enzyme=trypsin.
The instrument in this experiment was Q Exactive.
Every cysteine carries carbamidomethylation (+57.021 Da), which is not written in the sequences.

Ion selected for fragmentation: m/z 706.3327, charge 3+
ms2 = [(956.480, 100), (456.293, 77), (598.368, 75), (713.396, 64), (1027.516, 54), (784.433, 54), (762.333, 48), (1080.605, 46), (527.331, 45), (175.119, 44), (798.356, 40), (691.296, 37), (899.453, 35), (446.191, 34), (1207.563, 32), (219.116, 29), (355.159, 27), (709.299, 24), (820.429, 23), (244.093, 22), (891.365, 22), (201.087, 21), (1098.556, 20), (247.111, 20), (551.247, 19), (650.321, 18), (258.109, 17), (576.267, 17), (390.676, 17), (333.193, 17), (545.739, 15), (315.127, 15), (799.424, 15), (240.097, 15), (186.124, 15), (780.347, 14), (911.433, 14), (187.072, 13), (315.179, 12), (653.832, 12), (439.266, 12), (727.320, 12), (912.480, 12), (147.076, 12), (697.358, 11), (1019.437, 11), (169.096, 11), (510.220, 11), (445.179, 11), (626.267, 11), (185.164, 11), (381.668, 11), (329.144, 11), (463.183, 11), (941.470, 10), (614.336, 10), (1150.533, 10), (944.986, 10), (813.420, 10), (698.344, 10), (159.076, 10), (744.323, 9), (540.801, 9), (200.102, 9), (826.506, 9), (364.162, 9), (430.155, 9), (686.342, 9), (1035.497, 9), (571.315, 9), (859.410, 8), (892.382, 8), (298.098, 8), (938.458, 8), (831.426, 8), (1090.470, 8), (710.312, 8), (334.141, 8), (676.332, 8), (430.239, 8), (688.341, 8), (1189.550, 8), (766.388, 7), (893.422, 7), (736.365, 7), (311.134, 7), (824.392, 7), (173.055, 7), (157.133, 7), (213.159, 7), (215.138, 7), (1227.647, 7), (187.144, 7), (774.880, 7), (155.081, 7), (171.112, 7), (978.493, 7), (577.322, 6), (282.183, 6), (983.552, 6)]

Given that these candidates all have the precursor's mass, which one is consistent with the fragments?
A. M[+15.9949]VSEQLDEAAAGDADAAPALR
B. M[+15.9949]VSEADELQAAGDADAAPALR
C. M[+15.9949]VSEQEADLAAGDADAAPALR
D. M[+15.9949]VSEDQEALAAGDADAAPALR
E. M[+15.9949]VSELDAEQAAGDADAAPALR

Select E (M[+15.9949]VSELDAEQAAGDADAAPALR).

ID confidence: high
Fragment assignments: internal DA-28 = 159.076 | internal AP = 169.096 | internal GD = 173.055 | y1 = 175.119 | internal DA = 187.072 | internal QA = 200.102 | internal AE = 201.087 | a2 = 219.116 | internal EQ-18 = 240.097 | internal AGD = 244.093 | b2 = 247.111 | internal EQ = 258.109 | internal PAL = 282.183 | internal AEQ-18 = 311.134 | internal AAGD = 315.127 | internal AEQ = 329.144 | b3 = 334.141 | internal DAAP = 355.159 | y4-17 = 439.266 | b4-18 = 445.179 | y4 = 456.293 | b4 = 463.183 | y5 = 527.331 | b5 = 576.267 | y6 = 598.368 | b6 = 691.296 | y7 = 713.396 | b7-18 = 744.323 | b7 = 762.333 | y8 = 784.433 | b8 = 891.365 | y9 = 899.453 | y10-18 = 938.458 | y10 = 956.480 | b9 = 1019.437 | y11 = 1027.516 | b10 = 1090.470 | y12 = 1098.556